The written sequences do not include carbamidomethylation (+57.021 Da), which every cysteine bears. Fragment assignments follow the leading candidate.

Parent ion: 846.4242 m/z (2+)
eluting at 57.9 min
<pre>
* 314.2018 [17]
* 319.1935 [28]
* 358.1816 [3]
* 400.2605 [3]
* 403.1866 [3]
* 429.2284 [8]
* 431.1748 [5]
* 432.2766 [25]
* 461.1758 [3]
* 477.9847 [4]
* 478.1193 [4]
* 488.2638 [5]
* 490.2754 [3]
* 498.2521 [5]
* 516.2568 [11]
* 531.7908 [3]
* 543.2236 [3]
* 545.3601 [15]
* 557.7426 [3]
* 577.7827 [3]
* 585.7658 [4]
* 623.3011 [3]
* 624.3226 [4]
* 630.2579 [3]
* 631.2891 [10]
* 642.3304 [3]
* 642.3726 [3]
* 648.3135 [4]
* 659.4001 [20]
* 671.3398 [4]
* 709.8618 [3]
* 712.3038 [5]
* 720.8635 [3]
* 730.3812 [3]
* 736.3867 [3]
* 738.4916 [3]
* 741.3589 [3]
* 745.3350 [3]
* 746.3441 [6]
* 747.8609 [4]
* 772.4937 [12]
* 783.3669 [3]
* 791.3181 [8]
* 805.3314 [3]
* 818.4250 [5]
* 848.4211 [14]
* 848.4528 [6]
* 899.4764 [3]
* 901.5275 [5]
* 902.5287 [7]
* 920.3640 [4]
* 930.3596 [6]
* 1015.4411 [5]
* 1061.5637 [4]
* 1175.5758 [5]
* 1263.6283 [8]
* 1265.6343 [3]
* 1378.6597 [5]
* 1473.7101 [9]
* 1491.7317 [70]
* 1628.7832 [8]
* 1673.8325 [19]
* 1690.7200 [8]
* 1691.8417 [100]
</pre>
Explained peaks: 314.2018 = b3 | 319.1935 = y3 | 429.2284 = b4 | 431.1748 = int(LDSD) | 432.2766 = y4 | 478.1193 = int(DSDC) | 488.2638 = a5 | 498.2521 = b5-H2O | 516.2568 = b5 | 545.3601 = y5 | 623.3011 = y11-H2O²⁺ | 631.2891 = b6 | 642.3726 = y6-NH3 | 659.4001 = y6 | 772.4937 = y7 | 791.3181 = b7 | 901.5275 = y8 | 920.3640 = b8 | 1015.4411 = b9-H2O | 1061.5637 = y9 | 1263.6283 = y11 | 1378.6597 = y12 | 1473.7101 = y13-H2O | 1491.7317 = y13 | 1691.8417 = p
First choice: TVLDSDCELNILTAK - tentative, 50%; else TVIDSDCELNILTAK - tentative, 50%
These differ only by I and L, which have the same mass.
Precursor neutral mass: 1690.834 Da

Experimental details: Digestion of the proteins employed trypsin.